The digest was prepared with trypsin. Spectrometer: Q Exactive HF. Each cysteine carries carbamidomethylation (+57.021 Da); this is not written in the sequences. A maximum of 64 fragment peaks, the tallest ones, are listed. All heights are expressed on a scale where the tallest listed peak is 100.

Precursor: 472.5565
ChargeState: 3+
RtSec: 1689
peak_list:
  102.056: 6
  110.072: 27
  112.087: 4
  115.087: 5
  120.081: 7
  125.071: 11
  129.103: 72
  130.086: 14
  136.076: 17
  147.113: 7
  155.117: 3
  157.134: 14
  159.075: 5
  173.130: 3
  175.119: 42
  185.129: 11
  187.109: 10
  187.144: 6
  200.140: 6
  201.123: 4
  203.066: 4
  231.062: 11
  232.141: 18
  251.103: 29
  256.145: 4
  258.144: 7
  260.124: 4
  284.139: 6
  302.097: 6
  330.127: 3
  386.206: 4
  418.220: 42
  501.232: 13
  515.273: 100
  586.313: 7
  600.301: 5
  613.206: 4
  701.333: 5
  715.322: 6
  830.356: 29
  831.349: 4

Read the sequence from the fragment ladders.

Since the precursor at m/z 472.5565 has charge 3+, its neutral mass is 1414.648 Da.

y series, C-terminal end first, starting from the mass of water plus a proton (19.018):
y1 175.119: +156.101 = R
y2 232.141: +57.022 = G
y3 418.220: +186.079 = W
y4 515.273: +97.053 = P
y5 586.313: +71.040 = A
y6 701.333: +115.020 = D
Intact peptide (MH+) less the final y ion: 714.32 = a gap that this step does not resolve

The b series goes from the N-terminus, and its starting value is a proton (1.007):
b2 200.140: +199.133 = possibly A + K (order not shown)
b? 386.206: +186.066 = possibly W, or A + D, or E + G (order not shown)
b? 501.232: +115.026 = D
b? 600.301: +99.069 = V
b? 715.322: +115.021 = D
b? 830.356: +115.034 = D

What the steps support is <gap 199.133><gap 186.066>DVDDAPWGR; they leave the rest open.

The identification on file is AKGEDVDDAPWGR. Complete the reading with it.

The gap of 199.133 is AK, calculated 199.132.
The gap of 186.066 is GE, calculated 186.064.
Total: 1414.648 Da calculated, 1414.648 Da from the precursor.

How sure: 99%
Fragment annotation: imm. E = 102.056, imm. R-NH3 = 112.087, b3-H2O++ = 120.081, y1 = 175.119, b2 = 200.140, int DD-CO = 203.066, int DD = 231.062, y2 = 232.141, int PW-CO = 256.145, y4++ = 258.144, int PW = 284.139, int GED = 302.097, b4 = 386.206, y3 = 418.220, b5 = 501.232, y4 = 515.273, y5 = 586.313, b6 = 600.301, y6 = 701.333, b7 = 715.322, b8 = 830.356